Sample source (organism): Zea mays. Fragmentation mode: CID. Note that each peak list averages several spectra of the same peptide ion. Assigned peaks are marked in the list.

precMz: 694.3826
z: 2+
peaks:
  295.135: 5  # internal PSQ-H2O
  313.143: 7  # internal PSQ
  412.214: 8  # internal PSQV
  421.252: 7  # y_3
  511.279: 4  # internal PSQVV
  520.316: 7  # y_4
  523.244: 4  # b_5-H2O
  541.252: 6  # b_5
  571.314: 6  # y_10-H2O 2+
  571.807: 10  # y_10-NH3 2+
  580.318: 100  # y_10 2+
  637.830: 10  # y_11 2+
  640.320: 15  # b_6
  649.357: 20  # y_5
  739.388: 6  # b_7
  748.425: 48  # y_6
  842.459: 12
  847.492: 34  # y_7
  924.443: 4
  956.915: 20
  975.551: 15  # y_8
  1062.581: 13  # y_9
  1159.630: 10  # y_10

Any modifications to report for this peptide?
No, there is none to report.

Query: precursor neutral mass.
Subtract 1.00728 from the m/z and multiply the result by 2: 1386.751 Da.

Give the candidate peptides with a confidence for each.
{"LDPSQVVEVFVR": "99%"}

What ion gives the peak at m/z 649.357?
The signal at m/z 649.357 corresponds to y_5, namely the last 5 residues (EVFVR), charge 1+.

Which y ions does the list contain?
y3, y4, y5, y6, y7, y8, y9, y10 and y11.

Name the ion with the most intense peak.
Identity of m/z 580.318: y_10 2+ - the last 10 residues (PSQVVEVFVR), charge 2+.